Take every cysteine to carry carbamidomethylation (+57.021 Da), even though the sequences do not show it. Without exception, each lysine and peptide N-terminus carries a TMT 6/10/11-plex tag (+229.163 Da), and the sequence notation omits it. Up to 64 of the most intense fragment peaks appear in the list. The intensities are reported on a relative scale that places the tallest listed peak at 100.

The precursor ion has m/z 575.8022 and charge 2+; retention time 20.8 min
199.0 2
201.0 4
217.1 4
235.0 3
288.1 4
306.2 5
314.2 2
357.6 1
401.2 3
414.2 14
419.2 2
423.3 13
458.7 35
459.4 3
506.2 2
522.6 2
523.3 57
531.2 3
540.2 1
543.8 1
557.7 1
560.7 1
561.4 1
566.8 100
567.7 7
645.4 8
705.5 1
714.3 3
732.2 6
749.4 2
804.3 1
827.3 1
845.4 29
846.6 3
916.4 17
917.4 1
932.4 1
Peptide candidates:
1) ACALSIAES (prob. 0.99)
Modified residues: only the fixed ones
Theoretical neutral mass: 1149.5903 Da
Matched intensity: 54%
Bonds covered: 4 of 8
Protein match: Succinate dehydrogenase [ubiquinone] flavoprotein subunit, mitochondrial (Sdha, Q8K2B3)
Position in protein: 466-474
Measured neutral mass: 1149.590 Da
Specificity: one end was not made by the enzyme
Peak labels: y2 235.0; y3 306.2; y5 506.2; b4 645.4; b5 732.2; b6 845.4; b7 916.4; y2-H2O 217.1; y3-H2O 288.1; y4-H2O 401.2; b5-H2O 714.3; precursor-H2O 2+ 566.8; b6 13C 846.6; b7 13C 917.4

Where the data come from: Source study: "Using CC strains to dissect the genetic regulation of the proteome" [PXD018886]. The sample analysed here came from Mus musculus. The sample: material: liver; strain: Collaborative Cross inbred strains (mixed); mixed: 10 Collaborative Cross mice of both sexes plus pooled reference channel. The peptides result from digestion with trypsin. MS2 spectra: CID, acquired on Orbitrap Fusion Lumos. Fragment m/z values are accurate only to about 0.5.